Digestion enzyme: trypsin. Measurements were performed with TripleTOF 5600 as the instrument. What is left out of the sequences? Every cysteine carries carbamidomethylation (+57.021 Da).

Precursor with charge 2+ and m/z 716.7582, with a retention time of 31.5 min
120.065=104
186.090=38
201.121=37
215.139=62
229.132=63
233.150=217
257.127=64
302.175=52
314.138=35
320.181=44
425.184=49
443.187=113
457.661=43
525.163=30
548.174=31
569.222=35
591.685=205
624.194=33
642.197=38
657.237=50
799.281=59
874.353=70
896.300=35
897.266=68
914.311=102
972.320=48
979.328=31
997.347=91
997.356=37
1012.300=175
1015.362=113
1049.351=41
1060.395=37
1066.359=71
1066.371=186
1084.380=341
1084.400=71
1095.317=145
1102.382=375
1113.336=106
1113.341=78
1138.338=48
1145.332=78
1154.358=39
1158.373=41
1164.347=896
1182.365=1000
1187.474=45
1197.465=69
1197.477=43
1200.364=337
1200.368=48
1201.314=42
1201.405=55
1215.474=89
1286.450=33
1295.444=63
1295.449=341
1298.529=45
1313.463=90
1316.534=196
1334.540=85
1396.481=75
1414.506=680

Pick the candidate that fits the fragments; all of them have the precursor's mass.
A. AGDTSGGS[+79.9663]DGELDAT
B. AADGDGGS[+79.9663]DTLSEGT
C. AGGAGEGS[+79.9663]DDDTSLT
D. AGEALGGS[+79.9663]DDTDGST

Choose C, AGGAGEGS[+79.9663]DDDTSLT. Match counts for b and y ions: 2 for A, 2 for B, 11 for C and 2 for D.

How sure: 99%
Peak identities: 120.065 [y1], 233.150 [y2], 320.181 [y3], 186.090 [b3], 257.127 [b4], 443.187 [b6], 897.266 [b10], 1012.300 [b11], 1113.336 [b12], 1200.368 [b13], 1313.463 [b14], 215.139 [y2-H2O], 302.175 [y3-H2O], 972.320 [y9-H2O], 1158.373 [y11-H2O], 1286.450 [y13-H2O], 425.184 [b6-H2O], 569.222 [b8-H3PO4], 799.281 [b10-H3PO4], 914.311 [b11-H3PO4], 1015.362 [b12-H3PO4], 1095.317 [b12-H2O], 1102.382 [b13-H3PO4], 1182.365 [b13-H2O], 1215.474 [b14-H3PO4], 1295.444 [b14-H2O], 229.132 [a4]